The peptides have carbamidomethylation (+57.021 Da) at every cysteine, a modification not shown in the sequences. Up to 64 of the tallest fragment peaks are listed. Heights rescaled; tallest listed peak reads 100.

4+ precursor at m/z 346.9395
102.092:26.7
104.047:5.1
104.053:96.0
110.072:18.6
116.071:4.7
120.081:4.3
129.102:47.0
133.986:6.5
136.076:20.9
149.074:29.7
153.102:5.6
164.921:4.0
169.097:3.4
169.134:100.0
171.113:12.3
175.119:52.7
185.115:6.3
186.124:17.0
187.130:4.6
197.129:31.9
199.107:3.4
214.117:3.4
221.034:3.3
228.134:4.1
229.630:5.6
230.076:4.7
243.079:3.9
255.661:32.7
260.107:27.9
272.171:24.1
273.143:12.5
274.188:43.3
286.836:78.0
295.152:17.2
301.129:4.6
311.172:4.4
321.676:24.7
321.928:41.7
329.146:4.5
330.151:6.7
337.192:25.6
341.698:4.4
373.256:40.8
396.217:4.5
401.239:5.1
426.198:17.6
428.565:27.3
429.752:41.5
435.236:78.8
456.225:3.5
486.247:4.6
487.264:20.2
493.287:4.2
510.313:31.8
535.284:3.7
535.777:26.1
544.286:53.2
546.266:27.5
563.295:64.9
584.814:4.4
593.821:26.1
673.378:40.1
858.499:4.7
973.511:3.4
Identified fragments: Imm-H at 110.072 | Imm-Y at 136.076 | internal-PV-CO at 169.134 | a2+ at 171.113 | y1+ at 175.119 | internal-GK at 186.124 | y3++ at 187.130 | internal-PV at 197.129 | b2+ at 199.107 | internal-VN at 214.117 | internal-ND at 230.076 | y4++ at 255.661 | y2+ at 274.188 | y7+++ at 286.836 | internal-YH at 301.129 | internal-PVN at 311.172 | y11++++ at 321.676 | internal-VND at 329.146 | y5++ at 337.192 | y3+ at 373.256 | y10+++ at 396.217 | y6++ at 401.239 | internal-PVND at 426.198 | y11+++ at 428.565 | y7++ at 429.752 | internal-GKYH at 486.247 | y8++ at 487.264 | y4-NH3+ at 493.287 | y4+ at 510.313 | y9-H2O++ at 535.284 | y9-NH3++ at 535.777 | y9++ at 544.286 | y10-H2O++ at 584.814 | y10++ at 593.821 | y5+ at 673.378 | y7+ at 858.499 | y8+ at 973.511
Best candidate: TPVNDGKYHVVR
Confidence: 99%
Theoretical neutral mass: 1383.7259 Da | Precursor error: +2.2 ppm | Explained intensity: 60% | Backbone bonds with an ion: 11 of 11 | Measured neutral mass: 1383.729 Da

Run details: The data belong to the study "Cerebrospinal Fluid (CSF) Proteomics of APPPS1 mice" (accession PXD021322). In terms of species, the sample is from Mus musculus. Digest: trypsin. MS2 spectra: HCD, acquired on Q Exactive.